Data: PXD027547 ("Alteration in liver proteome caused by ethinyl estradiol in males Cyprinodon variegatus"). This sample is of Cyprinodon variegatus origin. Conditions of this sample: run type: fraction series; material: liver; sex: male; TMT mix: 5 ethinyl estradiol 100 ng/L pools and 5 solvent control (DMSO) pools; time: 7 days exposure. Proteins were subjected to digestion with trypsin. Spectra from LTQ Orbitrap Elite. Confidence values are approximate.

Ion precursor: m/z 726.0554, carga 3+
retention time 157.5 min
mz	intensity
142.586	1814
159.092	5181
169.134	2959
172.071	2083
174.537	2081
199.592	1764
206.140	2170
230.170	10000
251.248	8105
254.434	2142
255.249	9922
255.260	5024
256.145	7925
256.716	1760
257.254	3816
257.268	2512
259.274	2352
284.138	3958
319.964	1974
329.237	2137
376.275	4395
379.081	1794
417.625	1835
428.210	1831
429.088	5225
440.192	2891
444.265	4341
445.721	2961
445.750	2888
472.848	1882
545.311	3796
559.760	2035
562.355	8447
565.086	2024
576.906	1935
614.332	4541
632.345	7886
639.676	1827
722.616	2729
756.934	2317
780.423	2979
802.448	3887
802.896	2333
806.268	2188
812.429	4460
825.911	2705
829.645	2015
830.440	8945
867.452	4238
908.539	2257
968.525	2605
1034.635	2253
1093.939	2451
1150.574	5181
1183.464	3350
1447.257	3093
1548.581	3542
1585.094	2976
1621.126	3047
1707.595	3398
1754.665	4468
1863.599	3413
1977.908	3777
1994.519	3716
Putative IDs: {"[TMT6plex]-VDTSPTPVPWSSMWK[TMT6plex]": "99%"}
Mods: a TMT 6/10/11-plex tag on the N-terminus and a TMT 6/10/11-plex tag on K15
Formula: C95[13C]8H156N20[15N]2O27S
Calculated mass: 2175.1440 Da
Intensity explained: 35%
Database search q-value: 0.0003
Protein's organism: Cyprinodon variegatus
Residues the ladder does not order: P5-T6, P7-V8, P9-W10, S12-M13
Annotation:
imm(W) 159.092
tag ion 230.170
b1 329.237
y1 376.275
b2 444.265
b3 545.311
y2 562.355
b4-H2O 614.332
b4 632.345
y4 780.423
a6 802.448
b6-H2O 812.429
b6 830.440
y5 867.452
y7 1150.574